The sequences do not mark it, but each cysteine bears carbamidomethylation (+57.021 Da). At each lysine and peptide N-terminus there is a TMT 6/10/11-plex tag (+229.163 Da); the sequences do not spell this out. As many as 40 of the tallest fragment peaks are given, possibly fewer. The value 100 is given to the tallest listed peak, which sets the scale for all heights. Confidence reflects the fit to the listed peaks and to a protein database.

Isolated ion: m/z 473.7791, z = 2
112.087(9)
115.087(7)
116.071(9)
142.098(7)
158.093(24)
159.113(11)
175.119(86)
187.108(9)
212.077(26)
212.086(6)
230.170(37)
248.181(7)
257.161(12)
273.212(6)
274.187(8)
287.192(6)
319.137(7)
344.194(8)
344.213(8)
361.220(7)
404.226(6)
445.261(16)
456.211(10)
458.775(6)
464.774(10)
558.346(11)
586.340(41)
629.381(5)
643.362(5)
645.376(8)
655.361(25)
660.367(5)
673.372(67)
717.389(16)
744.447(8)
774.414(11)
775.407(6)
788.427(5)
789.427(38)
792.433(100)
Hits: {"GGEISVR": "near certain"}
Chemical formula: C37[13C]4H72N11[15N]O13
Calculated mass: 945.5446 Da
Share of listed intensity explained: 58%
Bonds covered: 5 of 6
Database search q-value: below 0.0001
Measured neutral mass: 945.544 Da
Annotation: 175.119 is y1, 274.187 is y2, 361.220 is y3, 660.367 is y6, 287.192 is b1, 344.213 is b2, 586.340 is b4, 673.372 is b5, 158.093 is y1-NH3, 257.161 is y2-NH3, 344.194 is y3-NH3, 655.361 is b5-H2O, 445.261 is a3, 558.346 is a4, 645.376 is a5, 464.774 is precursor-H2O 2+, 159.113 is internal SV-CO, 187.108 is internal SV, 112.087 is immonium R-NH3, 230.170 is cleaved tag

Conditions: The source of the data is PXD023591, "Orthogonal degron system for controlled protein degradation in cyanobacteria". The biological source of the sample is Synechococcus elongatus PCC 7942 = FACHB-805. Recorded for this sample: strain: PCC 7942; method: TMT labelling, nanoLC-MS/MS Q Exactive HF-X, HCD DDA; mixed conditions: uninduced, 2 h induced, 4 h induced degron system (3 replicates each). Digestion of the proteins employed trypsin.